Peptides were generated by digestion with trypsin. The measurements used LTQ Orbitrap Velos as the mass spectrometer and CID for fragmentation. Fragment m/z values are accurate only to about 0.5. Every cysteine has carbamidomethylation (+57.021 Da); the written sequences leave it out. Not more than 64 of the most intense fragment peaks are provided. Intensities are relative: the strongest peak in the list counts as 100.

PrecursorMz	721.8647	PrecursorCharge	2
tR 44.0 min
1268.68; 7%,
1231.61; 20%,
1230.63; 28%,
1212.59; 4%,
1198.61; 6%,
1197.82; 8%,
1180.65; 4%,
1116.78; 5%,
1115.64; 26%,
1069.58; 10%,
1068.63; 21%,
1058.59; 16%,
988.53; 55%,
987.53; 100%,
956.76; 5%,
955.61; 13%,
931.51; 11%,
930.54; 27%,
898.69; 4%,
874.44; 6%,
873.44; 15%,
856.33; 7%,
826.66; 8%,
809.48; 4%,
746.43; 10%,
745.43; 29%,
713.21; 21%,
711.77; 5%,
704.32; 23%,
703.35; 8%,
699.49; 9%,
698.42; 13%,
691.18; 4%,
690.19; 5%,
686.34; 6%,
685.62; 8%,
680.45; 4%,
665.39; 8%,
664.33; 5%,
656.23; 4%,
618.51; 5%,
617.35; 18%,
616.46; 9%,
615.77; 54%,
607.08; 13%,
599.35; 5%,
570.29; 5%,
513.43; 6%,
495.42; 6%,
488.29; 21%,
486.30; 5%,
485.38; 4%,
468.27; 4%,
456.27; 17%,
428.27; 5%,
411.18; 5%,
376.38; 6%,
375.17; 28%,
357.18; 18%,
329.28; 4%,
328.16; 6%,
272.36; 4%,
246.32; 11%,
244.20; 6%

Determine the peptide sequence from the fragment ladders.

For the precursor at m/z 721.8647 in charge state 2+, the neutral mass is 1441.715 Da.

y fragments, read from the C-terminus, starting with one water and one proton (19.018):
y2 246.32: +227.30 = a mass that would fit A + R, or K/Q + V, or L/I + N
y3 375.17: +128.85 = E
y4 488.29: +113.12 = L/I
y5 617.35: +129.06 = E
y6 745.43: +128.08 = K/Q
y7 873.44: +128.01 = K/Q
y8 930.54: +57.10 = G
y9 987.53: +56.99 = G
y10 1058.59: +71.06 = A
y11 1115.64: +57.05 = G
y12 1230.63: +114.99 = D
Gap from the last y ion to MH+: 212.09 = a mass that would fit D + P, or L/I + V

b ions read from the N-terminal end; the starting point is a proton (1.007):
b 328.16: +327.15 = a gap that this step does not resolve
b 456.27: +128.11 = a mass that would fit K/Q, or A + G
b 513.43: +57.16 = G
b 570.29: +56.86 = G
b 698.42: +128.13 = K/Q
b 955.61: +257.19 = a mass that would fit A + W, or C(+57.02) + P, or E + K/Q, or R + T
b 1068.63: +113.02 = L/I
b 1268.68: +200.05 = a mass that would fit A + E, or L/I + S, or T + V
Remainder from the last b ion to MH+ minus water: 156.03 = R

Between the cleavages of b 1268.68 and y 246.32, by the precursor mass: 71.27 = A

So far the sequence reads [212.09 Da]DGAGG(K/Q)(K/Q)ELEAR, with masses in place of the unread parts. Mass does not tell L from I, so L stands for either.

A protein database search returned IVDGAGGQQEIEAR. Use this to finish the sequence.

- IV: calculated 212.152, observed 212.09
The whole peptide comes to 1441.716 Da, against 1441.715 measured.

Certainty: 0.99
Assignments: y2 246.32; b3 328.16; a4 or y3-H2O 357.18; y3 375.17; a5 428.27; b5 456.27; y4 488.29; b6-H2O 495.42; b6 513.43; b7 570.29; y5-H2O 599.35; y12-H2O^2 607.08; y12^2 615.77; y5 617.35; y5 iso1 618.51; y13^2 665.39; b8-H2O 680.45; b8 698.42; parent-H2O^2 713.21; y6 745.43; y6 iso1 746.43; b9-NH3 809.48; y7 873.44; y7 iso1 874.44; y8 930.54; y8 iso1 931.51; b10 955.61; b10 iso1 956.76; y9 987.53; y9 iso1 988.53; y10 1058.59; b11 1068.63; b11 iso1 1069.58; y11 1115.64; y11 iso1 1116.78; b12-NH3 1180.65; y12-H2O 1212.59; y12 1230.63; y12 iso1 1231.61; b13 1268.68